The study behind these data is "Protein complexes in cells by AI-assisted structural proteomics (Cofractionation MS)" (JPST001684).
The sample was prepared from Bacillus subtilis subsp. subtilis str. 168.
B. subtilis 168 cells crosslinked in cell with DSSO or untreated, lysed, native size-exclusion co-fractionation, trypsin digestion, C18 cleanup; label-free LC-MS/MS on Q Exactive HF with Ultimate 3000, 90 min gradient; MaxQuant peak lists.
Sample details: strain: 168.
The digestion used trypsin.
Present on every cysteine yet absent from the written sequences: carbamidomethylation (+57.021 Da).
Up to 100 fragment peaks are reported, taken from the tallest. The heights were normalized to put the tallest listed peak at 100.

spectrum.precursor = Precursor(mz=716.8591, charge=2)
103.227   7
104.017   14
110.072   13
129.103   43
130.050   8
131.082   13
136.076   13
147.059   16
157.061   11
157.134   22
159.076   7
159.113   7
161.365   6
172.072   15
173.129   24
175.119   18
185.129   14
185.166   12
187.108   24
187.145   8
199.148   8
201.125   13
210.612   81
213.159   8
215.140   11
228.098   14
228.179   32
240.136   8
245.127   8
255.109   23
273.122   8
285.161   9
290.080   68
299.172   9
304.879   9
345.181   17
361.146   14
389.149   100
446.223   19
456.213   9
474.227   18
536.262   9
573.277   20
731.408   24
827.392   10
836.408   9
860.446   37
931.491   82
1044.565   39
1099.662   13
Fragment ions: -
Peptide: unidentified